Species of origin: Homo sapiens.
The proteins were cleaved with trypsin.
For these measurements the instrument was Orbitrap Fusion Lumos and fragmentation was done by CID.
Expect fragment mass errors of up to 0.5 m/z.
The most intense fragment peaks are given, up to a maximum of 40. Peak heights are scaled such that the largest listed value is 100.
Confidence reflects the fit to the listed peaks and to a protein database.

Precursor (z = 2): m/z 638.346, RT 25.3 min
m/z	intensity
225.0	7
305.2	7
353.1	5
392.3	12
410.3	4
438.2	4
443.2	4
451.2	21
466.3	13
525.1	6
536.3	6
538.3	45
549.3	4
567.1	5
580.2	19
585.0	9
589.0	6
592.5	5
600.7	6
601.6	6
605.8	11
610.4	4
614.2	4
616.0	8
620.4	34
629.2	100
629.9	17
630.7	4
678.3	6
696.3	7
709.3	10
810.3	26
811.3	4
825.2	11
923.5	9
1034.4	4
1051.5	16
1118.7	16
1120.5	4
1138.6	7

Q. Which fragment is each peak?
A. 225.0 [b2]; 353.1 [b3]; 438.2 [a4]; 451.2 [y1]; 466.3 [b4]; 549.3 [b5-H2O]; 567.1 [b5]; 580.2 [y2]; 629.2 [prec-H2O++]; 678.3 [b6-H2O]; 696.3 [b6]; 709.3 [y3]; 810.3 [y4]; 811.3 [y4 isotope]; 825.2 [b7]; 923.5 [y5]; 1034.4 [y6-NH3]; 1051.5 [y6]; 1120.5 [y7-H2O]; 1138.6 [y7]

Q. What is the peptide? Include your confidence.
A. HSQLTEEK(+304.21) (0.99)

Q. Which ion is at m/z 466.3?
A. At m/z 466.3 the ion is b4, which denotes the first 4 residues (HSQL), charge 1+.

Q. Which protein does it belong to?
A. Myosin-11 (MYH11, P35749), residues 882 to 889.

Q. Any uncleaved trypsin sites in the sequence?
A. No missed cleavages.

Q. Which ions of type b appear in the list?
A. b2, b3, b4, b5, b6 and b7.